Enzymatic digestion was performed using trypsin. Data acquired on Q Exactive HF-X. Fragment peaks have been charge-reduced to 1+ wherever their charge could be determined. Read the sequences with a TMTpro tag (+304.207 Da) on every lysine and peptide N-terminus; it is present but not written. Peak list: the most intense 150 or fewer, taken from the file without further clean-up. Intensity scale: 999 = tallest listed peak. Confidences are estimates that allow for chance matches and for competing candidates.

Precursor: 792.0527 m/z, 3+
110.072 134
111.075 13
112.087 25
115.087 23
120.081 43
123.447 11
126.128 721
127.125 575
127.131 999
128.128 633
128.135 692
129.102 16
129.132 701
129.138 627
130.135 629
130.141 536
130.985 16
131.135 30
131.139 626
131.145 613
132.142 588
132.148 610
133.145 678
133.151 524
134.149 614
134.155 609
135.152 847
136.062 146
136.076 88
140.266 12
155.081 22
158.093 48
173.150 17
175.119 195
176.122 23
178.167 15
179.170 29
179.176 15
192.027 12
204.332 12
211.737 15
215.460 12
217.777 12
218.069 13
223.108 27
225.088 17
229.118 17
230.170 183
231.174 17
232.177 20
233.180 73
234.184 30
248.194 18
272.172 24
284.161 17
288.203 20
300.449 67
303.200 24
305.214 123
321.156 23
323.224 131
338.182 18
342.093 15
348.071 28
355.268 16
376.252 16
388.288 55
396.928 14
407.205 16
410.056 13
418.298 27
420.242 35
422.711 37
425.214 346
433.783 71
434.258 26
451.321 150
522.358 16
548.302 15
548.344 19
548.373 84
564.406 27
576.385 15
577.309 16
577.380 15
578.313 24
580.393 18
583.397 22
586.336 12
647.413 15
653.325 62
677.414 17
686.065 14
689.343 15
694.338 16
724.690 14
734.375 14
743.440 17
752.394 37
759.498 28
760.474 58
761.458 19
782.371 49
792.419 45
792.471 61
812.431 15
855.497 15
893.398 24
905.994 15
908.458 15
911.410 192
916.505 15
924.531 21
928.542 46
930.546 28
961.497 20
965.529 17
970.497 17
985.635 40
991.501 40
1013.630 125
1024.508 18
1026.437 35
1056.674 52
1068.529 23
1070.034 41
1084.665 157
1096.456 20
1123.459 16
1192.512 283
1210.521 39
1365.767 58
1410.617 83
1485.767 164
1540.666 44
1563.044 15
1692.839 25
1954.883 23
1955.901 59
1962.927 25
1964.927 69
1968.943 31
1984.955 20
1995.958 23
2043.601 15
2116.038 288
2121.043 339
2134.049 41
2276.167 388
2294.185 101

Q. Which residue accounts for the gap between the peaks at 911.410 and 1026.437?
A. The gap is 115.027, which matches aspartate (D), residue mass 115.027.

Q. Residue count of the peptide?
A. The peptide is 14 residues long.

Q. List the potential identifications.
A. KEFAPS(+79.97)DEELDSYR (prob. 0.99)

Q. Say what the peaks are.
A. [(175.119, "y1 +R"), (338.182, "y2 +Y"), (425.214, "y3 +S"), (653.325, "y5 +LD"), (782.371, "y6 +E"), (911.410, "y7 +E"), (1026.437, "y8 +D"), (433.783, "b2^2+ +KE"), (1013.630, "b3 +F"), (1084.665, "b4 +A"), (158.093, "y1-NH3"), (321.156, "y2-NH3"), (407.205, "y3-H2O"), (893.398, "y7-H2O"), (1192.512, "y10-H3PO4"), (1410.617, "y12-H3PO4"), (1365.767, "b7-H3PO4"), (812.431, "b9-H3PO4^2+"), (985.635, "a3"), (1056.674, "a4"), (112.087, "imm(R-NH3)"), (120.081, "imm(F)"), (136.076, "imm(Y)"), (305.214, "intact tag"), (126.128, "tag reporter"), (127.125, "tag reporter"), (127.131, "tag reporter"), (128.128, "tag reporter"), (128.135, "tag reporter"), (129.132, "tag reporter"), (129.138, "tag reporter"), (130.135, "tag reporter"), (130.141, "tag reporter"), (131.135, "tag reporter"), (131.139, "tag reporter"), (131.145, "tag reporter"), (132.142, "tag reporter"), (132.148, "tag reporter"), (133.145, "tag reporter"), (133.151, "tag reporter"), (134.149, "tag reporter"), (134.155, "tag reporter"), (135.152, "tag reporter"), (176.122, "y1 isotope")]

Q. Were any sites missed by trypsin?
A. 1, namely after K1.

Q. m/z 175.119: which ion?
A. m/z 175.119 is labelled y1, which refers to the last residue (R), charge 1+.